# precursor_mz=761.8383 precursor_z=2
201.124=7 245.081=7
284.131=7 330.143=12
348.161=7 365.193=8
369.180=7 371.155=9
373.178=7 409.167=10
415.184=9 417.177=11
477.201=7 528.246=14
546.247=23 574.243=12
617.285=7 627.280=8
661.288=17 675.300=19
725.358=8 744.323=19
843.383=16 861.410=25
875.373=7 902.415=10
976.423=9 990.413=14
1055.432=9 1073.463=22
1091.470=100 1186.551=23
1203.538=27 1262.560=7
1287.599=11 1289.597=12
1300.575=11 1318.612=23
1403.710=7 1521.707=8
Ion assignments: b5 (546.247) | b6 +E (675.300) | b8 +SV (861.410) | b9 +D (976.423) | b10 +D (1091.470) | b12 +IN (1318.612) | y4-NH3 (415.184) | b4-H2O (365.193) | b5-H2O (528.246) | b7-H2O (744.323) | b8-H2O (843.383) | b10-H2O (1073.463) | b11-H2O (1186.551) | b12-H2O (1300.575) | int PSY-H2O (330.143) | int PSY (348.161) | int PSYE (477.201) | int PPSYES (661.288)
Leading candidate: TPPSYESVDDINAD
Probability correct: 90%
Modified residues: none | Calculated mass: 1521.6471 Da | Error: +9.8 ppm | Backbone bonds with an ion: 6 of 13 | Protein match: IST1 homolog (IST1, P53990) | Precursor neutral mass: 1521.662 Da | Order taken from the database: T1-Y5, S7-V8, I11-N12, A13-D14

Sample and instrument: This sample is of Homo sapiens origin. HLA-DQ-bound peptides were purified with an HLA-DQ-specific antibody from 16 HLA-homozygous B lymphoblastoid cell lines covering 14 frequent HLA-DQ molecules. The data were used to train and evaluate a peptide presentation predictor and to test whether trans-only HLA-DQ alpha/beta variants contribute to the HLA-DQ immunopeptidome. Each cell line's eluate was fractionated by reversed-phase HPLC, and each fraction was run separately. Experimental condition: run type: fraction series; strain: IHW09063; material: HLA-homozygous B lymphoblastoid cells; medium: RPMI with 15% fetal bovine serum and sodium pyruvate; extract: HLA-DQ-bound peptides (SPVL3 antibody affinity eluate); fraction: RP-HPLC fraction 19. No digest: the peptides were measured without adding a protease. The instrument used was TripleTOF 5600.